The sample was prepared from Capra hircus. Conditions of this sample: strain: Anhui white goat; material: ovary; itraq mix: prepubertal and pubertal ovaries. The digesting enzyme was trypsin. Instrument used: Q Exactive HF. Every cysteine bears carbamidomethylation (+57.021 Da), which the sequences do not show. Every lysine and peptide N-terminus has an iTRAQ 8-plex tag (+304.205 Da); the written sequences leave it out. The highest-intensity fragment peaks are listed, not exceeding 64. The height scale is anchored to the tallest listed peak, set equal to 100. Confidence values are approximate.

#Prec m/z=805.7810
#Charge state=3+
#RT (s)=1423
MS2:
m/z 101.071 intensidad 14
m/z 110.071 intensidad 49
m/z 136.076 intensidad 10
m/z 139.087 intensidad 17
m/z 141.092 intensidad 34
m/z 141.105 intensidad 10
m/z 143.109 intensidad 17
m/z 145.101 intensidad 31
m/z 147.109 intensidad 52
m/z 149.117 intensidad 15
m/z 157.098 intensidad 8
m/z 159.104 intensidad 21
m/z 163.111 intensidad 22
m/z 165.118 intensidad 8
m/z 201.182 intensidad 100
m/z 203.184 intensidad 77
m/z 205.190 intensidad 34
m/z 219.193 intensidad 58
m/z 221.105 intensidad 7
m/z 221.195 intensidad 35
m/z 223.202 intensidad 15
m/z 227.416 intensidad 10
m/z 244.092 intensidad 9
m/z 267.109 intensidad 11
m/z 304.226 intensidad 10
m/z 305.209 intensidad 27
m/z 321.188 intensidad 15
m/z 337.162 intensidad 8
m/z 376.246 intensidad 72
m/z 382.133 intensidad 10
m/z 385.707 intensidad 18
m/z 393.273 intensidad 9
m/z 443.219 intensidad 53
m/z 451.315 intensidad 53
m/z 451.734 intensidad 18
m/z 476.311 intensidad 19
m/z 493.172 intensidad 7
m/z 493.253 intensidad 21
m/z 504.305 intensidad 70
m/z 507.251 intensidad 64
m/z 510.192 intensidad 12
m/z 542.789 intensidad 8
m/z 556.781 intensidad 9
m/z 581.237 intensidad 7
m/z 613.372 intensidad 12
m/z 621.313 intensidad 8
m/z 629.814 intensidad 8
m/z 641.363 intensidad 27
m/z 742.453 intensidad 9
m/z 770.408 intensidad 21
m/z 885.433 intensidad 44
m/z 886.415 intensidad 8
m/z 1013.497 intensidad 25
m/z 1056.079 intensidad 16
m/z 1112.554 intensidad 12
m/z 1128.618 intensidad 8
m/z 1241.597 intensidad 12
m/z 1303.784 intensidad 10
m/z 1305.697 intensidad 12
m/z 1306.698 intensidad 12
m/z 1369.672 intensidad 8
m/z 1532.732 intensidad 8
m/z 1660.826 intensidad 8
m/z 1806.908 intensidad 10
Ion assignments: 451.32 y1+, 1303.78 y5+, 376.25 b1+, 504.31 b2+, 641.36 b3+, 321.19 b3++, 770.41 b4+, 385.71 b4++, 885.43 b5+, 443.22 b5++, 1013.50 b6+, 507.25 b6++, 1112.55 b7+, 556.78 b7++, 1241.60 b8+, 621.31 b8++, 1369.67 b9+, 1532.73 b10+, 476.31 a2+, 613.37 a3+, 244.09 int(DQ), 267.11 int(HE), 382.13 int(HED), 510.19 int(QHED), 101.07 imm. Q, 110.07 imm. H, 136.08 imm. Y, 305.21 tag ion
Rank 1: AQHEDQVEQYKK
Conf.: near certain, 99%
Modifications: only the fixed ones | Mass error: -4.6 ppm | Backbone bonds with an ion: 11 of 11 | Observed mass: 2414.321 Da | Order taken from the database: none